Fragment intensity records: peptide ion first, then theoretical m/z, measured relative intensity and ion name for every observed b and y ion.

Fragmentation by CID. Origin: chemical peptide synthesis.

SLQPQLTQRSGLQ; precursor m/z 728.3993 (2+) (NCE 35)
260.1605	20	y2
329.1819	90	b3
404.2140	30	y4
426.2347	20	b4
515.7856	20	y9++
554.2933	30	b5
560.3151	130	y5
564.3120	999	y10++
598.8228	50	b11++
628.3413	350	y11++
655.3647	360	b12++
667.3774	160	b6
684.8834	60	y12++
688.3737	150	y6
768.4250	30	b7
789.4213	190	y7
896.4836	50	b8
902.5054	80	y8
1030.5640	30	y9
1052.5847	120	b9
1127.6167	889	y10
1139.6167	50	b10
1196.6382	40	b11
1309.7223	150	b12

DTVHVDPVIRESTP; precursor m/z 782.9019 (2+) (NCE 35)
453.2092	130	b4
552.2776	160	b5
566.8091	20	b10++
589.2940	80	y5
625.3304	190	y11++
631.3304	30	b11++
667.3046	340	b6
674.8646	120	y12++
702.3781	80	y6
725.3884	999	y13++
764.3574	130	b7
801.4465	20	y7
863.4258	30	b8
898.4993	539	y8
976.5098	60	b9
1013.5262	320	y9
1112.5946	140	y10
1249.6536	20	y11
1348.6855	90	b12
1449.7333	20	b13

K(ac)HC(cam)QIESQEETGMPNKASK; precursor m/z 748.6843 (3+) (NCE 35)
234.1448	40	y2
298.6341	50	b4++
305.1819	70	y3
308.1717	260	b2
322.6899	100	y6++
355.1761	10	b5++
388.2102	120	y7++
416.7209	30	y8++
419.6974	30	b6++
433.2769	70	y4
463.2134	110	b7++
467.2448	150	y9++
468.2024	90	b3
527.2427	160	b8++
531.7661	60	y10++
547.3198	40	y5
591.7640	130	b9++
596.2609	90	b4
644.3726	839	y6
656.2853	170	b10++
660.3167	90	y12++
703.8326	210	y13++
706.8091	170	b11++
709.3450	300	b5
735.3199	200	b12++
768.3539	70	y14++
775.4131	150	y7
800.8401	60	b13++
824.8960	130	y15++
832.4346	519	y8
838.3876	549	b6
849.3665	30	b14++
888.9253	60	y16++
906.3880	70	b15++
925.4196	100	b7
933.4822	529	y9
968.9406	999	y17++
970.4355	150	b16++
1005.9540	180	b17++
1037.4701	120	y18++
1049.4701	240	b18++
1053.4781	260	b8
1062.5248	160	y10
1182.5208	100	b9
1191.5674	110	y11
1311.5634	110	b10
1469.6326	10	b12
1535.7006	30	y14
1600.6730	120	b13
1811.7687	10	b15

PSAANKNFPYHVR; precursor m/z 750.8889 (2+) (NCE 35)
256.1292	38	b3
274.1874	63	y2
327.1663	76	b4
411.2463	114	y3
441.2092	89	b5
464.2378	25	b9++
530.7880	38	y8++
569.3042	228	b6
574.3096	76	y4
587.8094	89	y9++
614.2989	38	b11++
623.3280	126	y10++
658.8466	303	y11++
663.8331	63	b12++
671.3624	999	y5
683.3471	76	b7
702.3625	303	y12++
818.4308	658	y6
830.4155	266	b8
927.4683	25	b9
932.4737	936	y7
1060.5687	266	y8
1090.5316	51	b10
1174.6116	240	y9
1227.5906	76	b11
1245.6487	76	y10
1316.6858	13	y11
1326.6589	152	b12

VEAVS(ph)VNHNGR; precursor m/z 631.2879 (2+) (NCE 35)
229.1183	350	b2
232.1404	90	y2
300.1554	529	b3
346.1833	300	y3
348.6805	10	y6++
399.2238	140	b4
432.1796	100	y7++
458.6999	10	b8++
481.7138	130	y8++
483.2422	280	y4
515.7213	30	b9++
517.2324	999	y9++
544.2321	30	b10++
566.2222	70	b5
581.7537	10	y10++
597.2852	859	y5
665.2906	20	b6
696.3536	450	y6
779.3335	40	b7
863.3519	719	y7
916.3924	110	b8
962.4203	60	y8
1030.4353	60	b9
1033.4575	130	y9
1087.4568	30	b10

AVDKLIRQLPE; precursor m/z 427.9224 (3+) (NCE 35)
148.0604	20	y1
171.1128	70	b2
245.1132	380	y2
286.1397	10	b3
398.7556	20	b7++
434.7662	50	y7++
462.7849	40	b8++
498.8137	20	y8++
519.3269	999	b9++
556.3271	609	y9++
567.8533	230	b10++
605.8613	50	y10++
642.3569	20	y5
868.5251	30	y7

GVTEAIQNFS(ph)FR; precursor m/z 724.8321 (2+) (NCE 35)
322.1874	160	y2
387.1874	40	b4
439.6815	20	y6++
458.2245	210	b5
489.1857	470	y3
496.2235	60	y7++
531.7421	30	y8++
571.3086	410	b6
596.2634	110	y9++
636.2542	270	y4
646.7872	410	y10++
696.3214	999	y11++
699.3672	330	b7
750.2971	440	y5
813.4101	150	b8
878.3557	160	y6
960.4785	280	b9
991.4397	290	y7
1062.4768	160	y8
1191.5194	30	y9
1274.5453	40	b11

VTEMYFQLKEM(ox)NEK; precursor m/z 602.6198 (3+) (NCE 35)
201.1234	30	b2
591.7948	50	y9++
673.3265	70	y10++
738.8467	190	y11++
794.3713	40	y6
803.3680	999	y12++
853.8918	220	y13++

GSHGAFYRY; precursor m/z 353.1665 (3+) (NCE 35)
182.0812	70	y1
205.5928	20	b5++
251.1264	250	y3++
279.1270	360	b6++
324.6606	370	y4++
338.1823	360	y2
339.1411	50	b4
360.6586	40	b7++
410.1783	170	b5
438.7092	190	b8++
457.2194	30	y7++
501.2456	999	y3
557.2466	110	b6
648.3140	80	y4

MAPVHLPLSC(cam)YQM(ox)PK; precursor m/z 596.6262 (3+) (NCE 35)
203.0849	100	b2
391.2010	40	y3
421.6804	40	y6++
430.2466	20	b8++
465.1964	40	y7++
473.7626	40	b9++
519.2595	80	y4
553.7779	60	b10++
570.2648	140	y9++
626.8069	40	y10++
635.3096	40	b11++
649.3490	60	b6
682.3229	100	y5
695.3363	40	y11++
699.3389	40	b12++
744.8705	40	y12++
772.8566	60	b13++
793.3969	999	y13++
828.9155	320	y14++
842.3535	60	y6
859.4858	40	b8
929.3856	60	y7
1139.5223	40	y9

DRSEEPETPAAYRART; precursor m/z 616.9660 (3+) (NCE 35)
272.1353	67	b2
422.1776	67	b7++
453.2512	333	y8++
472.7014	133	b8++
488.2100	233	b4
503.3049	999	y4
556.7463	100	b10++
568.2964	100	y10++
681.3441	300	y12++
745.8654	67	y13++
751.8472	67	b13++
787.3657	67	b14++
789.3813	500	y14++
843.3479	666	b7
905.4952	33	y8
944.3956	133	b8

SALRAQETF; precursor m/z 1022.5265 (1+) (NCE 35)
428.2616	285	b4
499.2987	110	b5
595.2722	11	y5
627.3573	143	b6
751.3734	99	y6
756.3999	999	b7
857.4476	329	b8
864.4574	77	y7
935.4945	22	y8

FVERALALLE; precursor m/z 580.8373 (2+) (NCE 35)
247.1441	20	b2
261.1445	340	y2
374.2286	110	y3
376.1867	10	b3
445.2657	170	y4
450.7687	360	b8++
457.7689	60	y8++
507.3108	999	b9++
532.2878	30	b4
558.3497	60	y5
603.3250	30	b5
629.3868	20	y6
716.4090	320	b6
785.4880	30	y7
787.4461	290	b7
900.5302	929	b8
914.5306	80	y8
1013.5990	280	y9

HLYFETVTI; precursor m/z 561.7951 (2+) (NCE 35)
233.1496	320	y2
332.2180	20	y3
396.1898	10	b6++
433.2657	20	y4
445.7240	120	b7++
496.2478	999	b8++
690.3246	40	b5
791.3723	50	b6
872.4400	40	y7
890.4407	649	b7
991.4883	140	b8